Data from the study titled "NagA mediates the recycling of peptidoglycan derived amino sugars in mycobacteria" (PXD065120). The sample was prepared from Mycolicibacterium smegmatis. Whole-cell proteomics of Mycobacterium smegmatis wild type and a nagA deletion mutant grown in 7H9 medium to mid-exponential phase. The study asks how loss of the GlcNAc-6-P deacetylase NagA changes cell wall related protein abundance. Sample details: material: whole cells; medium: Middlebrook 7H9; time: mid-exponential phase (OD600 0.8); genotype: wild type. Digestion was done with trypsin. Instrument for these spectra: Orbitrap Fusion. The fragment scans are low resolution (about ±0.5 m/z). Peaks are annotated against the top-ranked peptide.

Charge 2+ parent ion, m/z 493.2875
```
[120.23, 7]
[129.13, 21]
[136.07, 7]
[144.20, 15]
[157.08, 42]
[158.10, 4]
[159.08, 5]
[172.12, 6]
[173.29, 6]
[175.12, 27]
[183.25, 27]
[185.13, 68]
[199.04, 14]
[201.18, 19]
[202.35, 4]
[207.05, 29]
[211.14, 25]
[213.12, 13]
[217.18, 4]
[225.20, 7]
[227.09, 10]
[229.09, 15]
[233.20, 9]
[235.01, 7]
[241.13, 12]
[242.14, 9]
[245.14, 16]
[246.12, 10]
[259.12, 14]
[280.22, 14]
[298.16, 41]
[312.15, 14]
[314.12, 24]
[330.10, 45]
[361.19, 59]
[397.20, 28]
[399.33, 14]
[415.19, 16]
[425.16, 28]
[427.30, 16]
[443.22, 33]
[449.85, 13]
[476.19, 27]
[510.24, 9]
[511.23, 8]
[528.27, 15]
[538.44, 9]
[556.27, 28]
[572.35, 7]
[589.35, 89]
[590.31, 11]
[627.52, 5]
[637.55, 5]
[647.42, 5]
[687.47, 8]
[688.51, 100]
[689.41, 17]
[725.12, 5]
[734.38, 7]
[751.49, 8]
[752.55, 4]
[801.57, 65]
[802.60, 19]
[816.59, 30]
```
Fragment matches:
  175.12 y1 +R
  361.19 y3 +VS
  476.19 y4 +D
  589.35 y5 +L
  688.51 y6 +V
  801.57 y7 +L
  449.85 y8²⁺ +P
  185.13 b2 +SP
  298.16 b3 +L
  397.20 b4 +V
  510.24 b5 +L
  245.14 y2-NH3
  572.35 y5-NH3
  280.22 b3-H2O
  157.08 a2
  590.31 y5 M+1
  689.41 y6 M+1
  802.60 y7 M+1
Top candidate: SPLVLDVSR
Estimated probability: 99%
Mods: none
Monoisotopic mass: 984.5604 Da
Intensity explained: 51%
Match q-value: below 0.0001
Protein: Metal-binding protein, possibly nucleic-acid binding protein (MSMEG_2417, A0QV19)
Precursor neutral mass: 984.560 Da
Residues whose order the peaks leave open: V7-S8